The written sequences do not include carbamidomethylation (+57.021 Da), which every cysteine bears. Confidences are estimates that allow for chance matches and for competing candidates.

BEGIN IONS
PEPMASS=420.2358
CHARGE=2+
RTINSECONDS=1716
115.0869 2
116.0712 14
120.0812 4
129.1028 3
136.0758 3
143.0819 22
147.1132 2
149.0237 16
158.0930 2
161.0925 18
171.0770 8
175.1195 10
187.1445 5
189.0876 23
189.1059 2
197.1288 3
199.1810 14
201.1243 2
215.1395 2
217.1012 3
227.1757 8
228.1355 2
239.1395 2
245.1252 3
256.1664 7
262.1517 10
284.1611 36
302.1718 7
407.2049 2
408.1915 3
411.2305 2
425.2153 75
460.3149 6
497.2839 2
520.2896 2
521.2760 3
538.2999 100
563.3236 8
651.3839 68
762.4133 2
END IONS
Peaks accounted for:
- 175.12: y(1) +R
- 262.15: y(2) +S
- 425.22: y(3) +Y
- 538.30: y(4) +L
- 651.38: y(5) +I
- 189.09: b(2) +ST
- 302.17: b(3) +I
- 158.09: y(1)-NH3
- 245.13: y(2)-NH3
- 407.20: y(3)-H2O
- 408.19: y(3)-NH3
- 520.29: y(4)-H2O
- 521.28: y(4)-NH3
- 171.08: b(2)-H2O
- 284.16: b(3)-H2O
- 161.09: a(2)
- 411.23: parent-H2O++
- 187.14: internal TI-CO
- 197.13: internal TI-H2O
- 199.18: internal IL-CO
- 215.14: internal TI
- 227.18: internal IL
- 136.08: Imm-Y
Match: STILYSR (secure, 99%)
Modifications: none | Backbone bonds with an ion: 5 of 6 | Protein match: Proteasome subunit beta type-1 (PSMB1, P20618) | Taxon: Homo sapiens | Residues the ladder does not order: S1-T2

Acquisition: The biological source of the sample is Homo sapiens. Ion dissociation was performed by HCD.